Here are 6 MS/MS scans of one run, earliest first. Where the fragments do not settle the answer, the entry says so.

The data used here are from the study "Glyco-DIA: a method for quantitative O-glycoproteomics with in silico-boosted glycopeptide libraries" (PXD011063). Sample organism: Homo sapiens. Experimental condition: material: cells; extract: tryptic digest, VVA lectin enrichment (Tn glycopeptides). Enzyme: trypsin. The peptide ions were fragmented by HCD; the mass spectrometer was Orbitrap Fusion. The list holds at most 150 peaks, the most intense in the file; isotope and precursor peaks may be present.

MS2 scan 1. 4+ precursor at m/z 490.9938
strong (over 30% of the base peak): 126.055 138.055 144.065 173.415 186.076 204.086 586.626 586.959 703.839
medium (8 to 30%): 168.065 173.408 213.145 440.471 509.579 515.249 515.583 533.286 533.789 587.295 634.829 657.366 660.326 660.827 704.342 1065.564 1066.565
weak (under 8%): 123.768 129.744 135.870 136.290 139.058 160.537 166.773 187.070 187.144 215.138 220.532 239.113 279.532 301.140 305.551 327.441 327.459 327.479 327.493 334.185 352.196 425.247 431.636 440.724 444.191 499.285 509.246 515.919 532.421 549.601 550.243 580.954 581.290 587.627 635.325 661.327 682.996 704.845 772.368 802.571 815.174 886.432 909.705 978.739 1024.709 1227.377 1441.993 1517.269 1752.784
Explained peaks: -
Peptide candidates: no reliable match
Precursor neutral mass: 1959.946 Da

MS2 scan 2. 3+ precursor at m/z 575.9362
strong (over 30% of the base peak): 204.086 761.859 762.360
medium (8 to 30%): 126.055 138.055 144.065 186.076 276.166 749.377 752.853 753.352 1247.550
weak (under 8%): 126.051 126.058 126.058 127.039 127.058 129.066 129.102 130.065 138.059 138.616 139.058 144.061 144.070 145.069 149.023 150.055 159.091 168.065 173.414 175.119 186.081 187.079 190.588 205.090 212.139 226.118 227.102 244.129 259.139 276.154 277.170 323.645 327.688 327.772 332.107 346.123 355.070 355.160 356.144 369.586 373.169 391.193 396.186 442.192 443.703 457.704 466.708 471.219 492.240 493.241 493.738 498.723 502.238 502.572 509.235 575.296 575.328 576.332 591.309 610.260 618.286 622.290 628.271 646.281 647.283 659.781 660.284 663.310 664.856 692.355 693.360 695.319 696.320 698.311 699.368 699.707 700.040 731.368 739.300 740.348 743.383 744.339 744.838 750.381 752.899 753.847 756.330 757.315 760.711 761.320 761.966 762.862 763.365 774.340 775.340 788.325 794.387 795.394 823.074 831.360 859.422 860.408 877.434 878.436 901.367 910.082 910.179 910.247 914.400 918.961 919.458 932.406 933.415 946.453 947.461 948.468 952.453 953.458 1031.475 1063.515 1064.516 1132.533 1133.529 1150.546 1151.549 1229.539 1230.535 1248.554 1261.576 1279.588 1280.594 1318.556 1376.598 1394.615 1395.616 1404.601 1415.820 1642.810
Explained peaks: 175.119 y(1), 276.166 y(2), 391.193 y(3), 492.240 y(4), 591.309 y(5), 692.355 y(6), 749.377 y(7), 877.434 y(8), 1063.515 y(9), 1150.546 y(10), 1279.588 y(11), 1394.615 y(12), 244.129 b(2), 373.169 b(3), 646.281 b(5), 774.340 b(6), 1247.550 b(11), 860.408 y(8)-NH3, 226.118 b(2)-H2O, 355.160 b(3)-H2O, 1229.539 b(11)-H2O, 618.286 a(5), 138.055 HexNAc fragment oxonium, 144.065 HexNAc fragment oxonium, 168.065 HexNAc-2H2O oxonium, 186.076 HexNAc-H2O oxonium, 204.086 HexNAc oxonium, 761.859 Y0++, 332.107 DES internal, 139.058 HexNAc fragment oxonium M+1, 145.069 HexNAc fragment oxonium M+1, 187.079 HexNAc-H2O oxonium M+1, 205.090 HexNAc oxonium M+1, 277.170 y(2) M+1, 493.241 y(4) M+1, 647.283 b(5) M+1, 693.360 y(6) M+1, 750.381 y(7) M+1, 762.360 Y0++ M+1, 762.862 Y0++ M+2, 763.365 Y0++ M+3, 775.340 b(6) M+1, 878.436 y(8) M+1, 1064.516 y(9) M+1, 1151.549 y(10) M+1, 1230.535 b(11)-H2O M+1, 1248.554 b(11) M+1, 1280.594 y(11) M+1, 1395.616 y(12) M+1
Peptide candidates:
  KDESWQGTVTDTR with O-linked sugar of composition HexNAc1 (+203.079 Da) (unlocalised), probability 0.90
Precursor neutral mass: 1724.787 Da

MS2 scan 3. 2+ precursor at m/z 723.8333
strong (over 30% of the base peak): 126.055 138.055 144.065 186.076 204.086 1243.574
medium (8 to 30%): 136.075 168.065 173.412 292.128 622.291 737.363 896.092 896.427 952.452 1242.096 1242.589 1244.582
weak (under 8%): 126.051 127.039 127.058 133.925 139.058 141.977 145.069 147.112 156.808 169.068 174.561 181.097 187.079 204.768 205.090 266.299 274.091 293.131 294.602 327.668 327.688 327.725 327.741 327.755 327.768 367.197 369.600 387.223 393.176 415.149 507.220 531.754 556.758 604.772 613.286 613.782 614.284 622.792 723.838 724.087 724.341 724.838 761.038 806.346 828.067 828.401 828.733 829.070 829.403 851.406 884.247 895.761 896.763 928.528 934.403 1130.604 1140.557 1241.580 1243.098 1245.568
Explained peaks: 147.112 y(1), 367.197 y(3), 737.363 y(6), 851.406 y(7), 952.452 y(8), 292.128 b(2), 393.176 b(3), 507.220 b(4), 934.403 b(8), 531.754 y(9)-H2O++, 138.055 HexNAc fragment oxonium, 144.065 HexNAc fragment oxonium, 168.065 HexNAc-2H2O oxonium, 186.076 HexNAc-H2O oxonium, 204.086 HexNAc oxonium, 622.291 Y0++, 1243.574 Y0, 136.075 imm Y, 139.058 HexNAc fragment oxonium M+1, 145.069 HexNAc fragment oxonium M+1, 169.068 HexNAc-2H2O oxonium M+1, 187.079 HexNAc-H2O oxonium M+1, 205.090 HexNAc oxonium M+1, 293.131 b(2) M+1, 622.792 Y0++ M+1, 1244.582 Y0 M+1
Peptide candidates:
  YQT(+203.08)NPC(+57.02)IGYK, probability 0.90
Calculated mass: 1445.6497 Da | Precursor mass error: +1.6 ppm | Intensity explained: 67% | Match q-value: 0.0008 | Protein match: Integrin beta-5 (ITGB5, P18084) | Location: 197-206 | Precursor neutral mass: 1445.652 Da

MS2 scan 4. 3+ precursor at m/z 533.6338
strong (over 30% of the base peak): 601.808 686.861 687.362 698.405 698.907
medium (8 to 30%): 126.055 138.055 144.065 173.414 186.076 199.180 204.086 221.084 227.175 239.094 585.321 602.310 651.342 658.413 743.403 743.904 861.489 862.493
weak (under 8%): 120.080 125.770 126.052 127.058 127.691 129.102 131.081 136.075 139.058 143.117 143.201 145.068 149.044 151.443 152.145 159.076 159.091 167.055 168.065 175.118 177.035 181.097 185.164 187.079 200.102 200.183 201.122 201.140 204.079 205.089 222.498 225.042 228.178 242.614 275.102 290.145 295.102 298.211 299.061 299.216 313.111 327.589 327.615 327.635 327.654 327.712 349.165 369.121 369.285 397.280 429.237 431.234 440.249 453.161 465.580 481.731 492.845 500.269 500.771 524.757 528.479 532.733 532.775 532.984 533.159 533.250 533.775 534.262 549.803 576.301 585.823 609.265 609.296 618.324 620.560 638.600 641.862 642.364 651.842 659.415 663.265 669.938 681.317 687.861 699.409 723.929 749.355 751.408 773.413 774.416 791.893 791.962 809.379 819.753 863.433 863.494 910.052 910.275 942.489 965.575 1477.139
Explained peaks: 175.118 y(1), 431.234 y(4), 500.269 y(9)++, 549.803 y(10)++, 585.321 y(11)++, 641.862 y(12)++, 227.175 b(2), 298.211 b(3), 397.280 b(4), 965.575 b(9), 199.180 a(2), 369.285 a(4), 138.055 HexNAc fragment oxonium, 144.065 HexNAc fragment oxonium, 168.065 HexNAc-2H2O oxonium, 186.076 HexNAc-H2O oxonium, 204.086 HexNAc oxonium, 698.405 Y0++, 139.058 HexNAc fragment oxonium M+1, 145.068 HexNAc fragment oxonium M+1, 187.079 HexNAc-H2O oxonium M+1, 200.183 a(2) M+1, 205.089 HexNAc oxonium M+1, 228.178 b(2) M+1, 299.216 b(3) M+1, 500.771 y(9)++ M+1, 585.823 y(11)++ M+1, 642.364 y(12)++ M+1, 698.907 Y0++ M+1, 699.409 Y0++ M+2
Peptide candidates:
  ILAVPVRT(+203.08)DAQGR, probability 0.90
Calculated mass: 1597.8788 Da | Precursor mass error: +0.5 ppm | Intensity explained: 36% | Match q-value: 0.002 | Protein match: A disintegrin and metalloproteinase with thrombospondin motifs 2 (ADAMTS2, O95450) | Location: 57-69 | Precursor neutral mass: 1597.880 Da

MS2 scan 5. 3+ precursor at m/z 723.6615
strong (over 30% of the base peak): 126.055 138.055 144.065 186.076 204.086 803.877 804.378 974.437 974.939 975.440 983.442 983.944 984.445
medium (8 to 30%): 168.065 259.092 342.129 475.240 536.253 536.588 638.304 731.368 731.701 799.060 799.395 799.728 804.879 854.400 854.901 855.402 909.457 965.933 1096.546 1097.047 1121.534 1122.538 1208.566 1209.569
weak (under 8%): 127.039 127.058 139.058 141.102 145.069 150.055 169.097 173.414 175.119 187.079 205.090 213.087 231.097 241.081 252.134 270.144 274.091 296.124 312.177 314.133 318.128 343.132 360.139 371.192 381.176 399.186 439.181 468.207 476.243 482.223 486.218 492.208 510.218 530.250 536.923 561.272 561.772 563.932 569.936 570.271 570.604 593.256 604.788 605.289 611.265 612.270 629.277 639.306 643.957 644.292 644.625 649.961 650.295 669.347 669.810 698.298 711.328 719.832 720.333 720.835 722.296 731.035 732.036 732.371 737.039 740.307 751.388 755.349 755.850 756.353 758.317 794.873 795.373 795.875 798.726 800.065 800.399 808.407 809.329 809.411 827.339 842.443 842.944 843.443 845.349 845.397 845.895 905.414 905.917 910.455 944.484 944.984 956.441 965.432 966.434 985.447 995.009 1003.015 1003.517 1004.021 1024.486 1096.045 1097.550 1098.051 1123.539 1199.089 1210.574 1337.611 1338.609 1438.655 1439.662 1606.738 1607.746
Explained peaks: 175.119 y(1), 312.177 y(2), 475.240 y(3), 638.304 y(4), 751.388 y(5), 808.407 y(6), 909.457 y(7), 1024.486 y(8), 1121.534 y(9), 561.272 y(9)++, 1208.566 y(10), 604.788 y(10)++, 1337.611 y(11), 1438.655 y(12), 719.832 y(12)++, 755.349 y(13)++, 1606.738 y(14), 803.877 y(14)++, 536.253 y(14)+++, 854.400 y(15)++, 569.936 y(15)+++, 259.092 b(2), 360.139 b(3), 629.277 b(6), 758.317 b(7), 845.349 b(8), 794.873 y(14)-H2O++, 845.397 y(15)-H2O++, 241.081 b(2)-H2O, 342.129 b(3)-H2O, 439.181 b(4)-H2O, 510.218 b(5)-H2O, 611.265 b(6)-H2O, 740.307 b(7)-H2O, 827.339 b(8)-H2O, 231.097 a(2), 138.055 HexNAc fragment oxonium, 144.065 HexNAc fragment oxonium, 168.065 HexNAc-2H2O oxonium, 186.076 HexNAc-H2O oxonium, 204.086 HexNAc oxonium, 983.442 Y0++, 141.102 PA-CO internal, 169.097 PA internal, 213.087 PD internal, 252.134 TPA-H2O internal, 270.144 TPA internal, 296.124 ESP-H2O internal, 314.133 ESP internal, 318.128 TES internal, 371.192 TPAT internal, 399.186 ETPA internal, 486.218 PATES internal, 139.058 HexNAc fragment oxonium M+1, 145.069 HexNAc fragment oxonium M+1, 187.079 HexNAc-H2O oxonium M+1, 205.090 HexNAc oxonium M+1, 343.132 b(3)-H2O M+1, 476.243 y(3) M+1, 536.588 y(14)+++ M+1, 536.923 y(14)+++ M+2, 561.772 y(9)++ M+1, 570.271 y(15)+++ M+1, 570.604 y(15)+++ M+2, 605.289 y(10)++ M+1, 612.270 b(6)-H2O M+1, 639.306 y(4) M+1, 720.333 y(12)++ M+1, 720.835 y(12)++ M+2, 755.850 y(13)++ M+1, 756.353 y(13)++ M+2, 795.373 y(14)-H2O++ M+1, 795.875 y(14)-H2O++ M+2, 804.378 y(14)++ M+1, 804.879 y(14)++ M+2, 809.411 y(6) M+1, 845.895 y(15)-H2O++ M+1, 854.901 y(15)++ M+1, 855.402 y(15)++ M+2, 910.455 y(7) M+1, 983.944 Y0++ M+1, 984.445 Y0++ M+2, 1122.538 y(9) M+1, 1123.539 y(9) M+2, 1209.569 y(10) M+1, 1210.574 y(10) M+2, 1338.609 y(11) M+1, 1439.662 y(12) M+1, 1607.746 y(14) M+1
Peptide candidates:
  EETPATESPDTGLYYHR + O-linked sugar of composition HexNAc1 (+203.079 Da) (site open), probability 0.90
Precursor neutral mass: 2167.963 Da

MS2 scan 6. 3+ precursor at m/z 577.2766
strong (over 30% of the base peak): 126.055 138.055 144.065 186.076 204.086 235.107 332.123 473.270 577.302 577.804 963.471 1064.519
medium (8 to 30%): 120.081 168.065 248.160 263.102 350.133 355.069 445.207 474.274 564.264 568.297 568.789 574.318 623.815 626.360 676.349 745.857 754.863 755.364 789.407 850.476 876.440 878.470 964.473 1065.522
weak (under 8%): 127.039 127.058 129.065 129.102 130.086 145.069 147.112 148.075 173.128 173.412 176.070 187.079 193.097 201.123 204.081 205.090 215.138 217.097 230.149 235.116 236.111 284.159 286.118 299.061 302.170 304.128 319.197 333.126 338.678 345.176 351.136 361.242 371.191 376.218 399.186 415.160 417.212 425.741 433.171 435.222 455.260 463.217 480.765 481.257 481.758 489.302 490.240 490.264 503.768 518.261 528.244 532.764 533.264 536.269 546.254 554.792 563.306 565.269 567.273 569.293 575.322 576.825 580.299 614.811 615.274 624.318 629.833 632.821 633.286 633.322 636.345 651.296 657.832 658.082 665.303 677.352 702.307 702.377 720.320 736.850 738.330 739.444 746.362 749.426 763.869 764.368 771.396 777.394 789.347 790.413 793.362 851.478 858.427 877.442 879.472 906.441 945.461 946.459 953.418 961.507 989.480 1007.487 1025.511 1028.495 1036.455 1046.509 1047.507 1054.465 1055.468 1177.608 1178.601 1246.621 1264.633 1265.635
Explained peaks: 147.112 y(1), 248.160 y(2), 319.197 y(3), 376.218 y(4), 473.270 y(5), 574.318 y(6), 702.377 y(7), 789.407 y(8), 876.440 y(9), 963.471 y(10), 1064.519 y(11), 532.764 y(11)++, 1177.608 y(12), 1264.633 y(13), 632.821 y(13)++, 263.102 b(2), 350.133 b(3), 463.217 b(4), 564.264 b(5), 651.296 b(6), 738.330 b(7), 1054.465 b(10), 129.102 y(1)-H2O, 130.086 y(1)-NH3, 230.149 y(2)-H2O, 302.170 y(3)-NH3, 455.260 y(5)-H2O, 771.396 y(8)-H2O, 858.427 y(9)-H2O, 945.461 y(10)-H2O, 1046.509 y(11)-H2O, 1246.621 y(13)-H2O, 623.815 y(13)-H2O++, 332.123 b(3)-H2O, 445.207 b(4)-H2O, 546.254 b(5)-H2O, 633.286 b(6)-H2O, 720.320 b(7)-H2O, 1036.455 b(10)-H2O, 235.107 a(2), 435.222 a(4), 536.269 a(5), 138.055 HexNAc fragment oxonium, 144.065 HexNAc fragment oxonium, 168.065 HexNAc-2H2O oxonium, 186.076 HexNAc-H2O oxonium, 204.086 HexNAc oxonium, 763.869 Y0++, 129.065 GA internal, 173.128 SL-CO internal, 201.123 SL internal, 215.138 LT internal, 120.081 imm F, 145.069 HexNAc fragment oxonium M+1, 187.079 HexNAc-H2O oxonium M+1, 205.090 HexNAc oxonium M+1, 236.111 a(2) M+1, 333.126 b(3)-H2O M+1, 351.136 b(3) M+1, 474.274 y(5) M+1, 533.264 y(11)++ M+1, 565.269 b(5) M+1, 575.322 y(6) M+1, 624.318 y(13)-H2O++ M+1, 633.322 y(13)++ M+1, 764.368 Y0++ M+1, 790.413 y(8) M+1, 877.442 y(9) M+1, 946.459 y(10)-H2O M+1, 964.473 y(10) M+1, 1047.507 y(11)-H2O M+1, 1055.468 b(10) M+1, 1065.522 y(11) M+1, 1178.601 y(12) M+1, 1265.635 y(13) M+1
Peptide candidates:
  DFSLTSSSQTPGATK and O-linked sugar of composition HexNAc1 (+203.079 Da), position not fixed by the fragments, probability 0.90
Precursor neutral mass: 1728.808 Da